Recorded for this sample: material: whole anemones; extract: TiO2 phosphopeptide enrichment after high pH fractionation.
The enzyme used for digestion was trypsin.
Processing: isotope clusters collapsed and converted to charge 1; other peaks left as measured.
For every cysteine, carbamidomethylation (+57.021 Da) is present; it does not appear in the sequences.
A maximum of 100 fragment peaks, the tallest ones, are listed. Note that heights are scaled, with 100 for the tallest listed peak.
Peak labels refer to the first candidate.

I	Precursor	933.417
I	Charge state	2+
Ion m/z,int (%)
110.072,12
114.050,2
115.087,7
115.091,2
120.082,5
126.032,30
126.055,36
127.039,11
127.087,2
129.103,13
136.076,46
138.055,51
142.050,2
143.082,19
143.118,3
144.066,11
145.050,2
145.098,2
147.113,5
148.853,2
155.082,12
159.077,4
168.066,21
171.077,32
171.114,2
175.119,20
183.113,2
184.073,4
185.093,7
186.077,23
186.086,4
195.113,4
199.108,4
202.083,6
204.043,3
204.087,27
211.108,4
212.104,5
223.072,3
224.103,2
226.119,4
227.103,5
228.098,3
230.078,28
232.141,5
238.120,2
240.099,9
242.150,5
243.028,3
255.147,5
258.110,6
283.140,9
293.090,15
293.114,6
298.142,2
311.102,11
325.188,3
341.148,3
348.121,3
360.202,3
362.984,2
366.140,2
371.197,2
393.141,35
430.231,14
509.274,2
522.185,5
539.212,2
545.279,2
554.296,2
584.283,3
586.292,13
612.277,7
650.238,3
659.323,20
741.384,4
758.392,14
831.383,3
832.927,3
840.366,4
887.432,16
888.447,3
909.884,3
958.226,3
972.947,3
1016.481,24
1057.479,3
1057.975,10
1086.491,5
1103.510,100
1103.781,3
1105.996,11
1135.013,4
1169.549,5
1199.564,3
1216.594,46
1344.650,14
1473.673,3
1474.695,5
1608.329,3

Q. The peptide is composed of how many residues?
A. Peptide length = 16 residues.

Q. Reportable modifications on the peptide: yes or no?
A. Nope.

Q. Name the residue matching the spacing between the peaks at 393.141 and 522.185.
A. Observed 129.044, residue mass 129.043, matched to glutamate (E).

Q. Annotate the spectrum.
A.
mz,ion
136.076,immonium Y
175.119,y1
202.083,a2
230.078,b2
360.202,y3
371.197,internal-EQL
393.141,b3
522.185,b4
545.279,y5
650.238,b5
659.323,y6
758.392,y7
887.432,y8
888.447,y8 iso1
1016.481,y9
1086.491,y10-NH3
1103.510,y10
1199.564,y11-NH3
1216.594,y11
1344.650,y12

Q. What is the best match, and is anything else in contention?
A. NDYEQLSEEVNNANAR
Match confidence: 99%

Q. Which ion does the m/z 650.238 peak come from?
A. Ion: b5. m/z: 650.238. Corresponds to the first 5 residues (NDYEQ), charge 1+.

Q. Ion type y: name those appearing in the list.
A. y1, y3, y5, y6, y7, y8, y9, y10, y11 and y12.

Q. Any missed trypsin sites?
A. Missed sites: 0.